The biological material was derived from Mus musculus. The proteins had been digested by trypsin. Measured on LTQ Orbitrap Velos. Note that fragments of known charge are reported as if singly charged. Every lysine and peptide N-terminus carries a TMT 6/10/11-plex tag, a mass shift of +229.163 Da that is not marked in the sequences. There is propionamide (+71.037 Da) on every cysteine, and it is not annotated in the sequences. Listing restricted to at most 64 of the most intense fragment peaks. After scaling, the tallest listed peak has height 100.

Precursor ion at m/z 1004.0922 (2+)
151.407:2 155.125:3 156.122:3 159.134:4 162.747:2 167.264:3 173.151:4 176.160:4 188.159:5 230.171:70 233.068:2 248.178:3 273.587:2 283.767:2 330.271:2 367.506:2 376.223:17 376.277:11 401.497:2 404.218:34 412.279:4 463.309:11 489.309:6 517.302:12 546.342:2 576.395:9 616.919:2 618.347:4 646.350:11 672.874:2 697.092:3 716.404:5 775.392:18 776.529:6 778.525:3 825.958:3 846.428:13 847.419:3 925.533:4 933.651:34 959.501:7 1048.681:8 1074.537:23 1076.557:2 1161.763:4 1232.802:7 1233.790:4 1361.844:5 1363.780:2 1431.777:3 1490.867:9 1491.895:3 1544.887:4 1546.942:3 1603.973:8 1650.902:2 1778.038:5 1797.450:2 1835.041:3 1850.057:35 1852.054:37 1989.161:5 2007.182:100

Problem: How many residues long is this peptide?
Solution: 11 residues in total.

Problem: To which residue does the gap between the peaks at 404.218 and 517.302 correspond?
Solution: The residue matching the gap of 113.084 is leucine or isoleucine (L/I), residue mass 113.084.

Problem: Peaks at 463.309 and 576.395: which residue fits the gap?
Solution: The spacing comes out at 113.086. That corresponds to leucine or isoleucine (L/I), residue mass 113.084.

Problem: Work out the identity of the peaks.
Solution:
* 230.171 = whole tag
* 376.223 = a1
* 376.277 = y1
* 404.218 = b1
* 463.309 = y2
* 489.309 = a2
* 517.302 = b2
* 576.395 = y3
* 618.347 = a3
* 646.350 = b3
* 716.404 = b8²⁺
* 775.392 = b4
* 846.428 = b5
* 933.651 = y4
* 1048.681 = y5
* 1074.537 = b7
* 1161.763 = y6
* 1232.802 = y7
* 1361.844 = y8
* 1544.887 = b9
* 1603.973 = y10
* 2007.182 = precursor

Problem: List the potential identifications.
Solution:
1. CIEEAIDKLSK, probability 0.99

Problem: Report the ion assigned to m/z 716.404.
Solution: m/z 716.404: b8²⁺, the first 8 residues (CIEEAIDK), charge 2+.

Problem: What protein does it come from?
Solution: Glutamine synthetase (Glul, P15105), residues 269 to 279 (other genes whose proteins hold it: 1).

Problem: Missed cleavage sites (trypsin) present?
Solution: Total missed: 1 (after K8).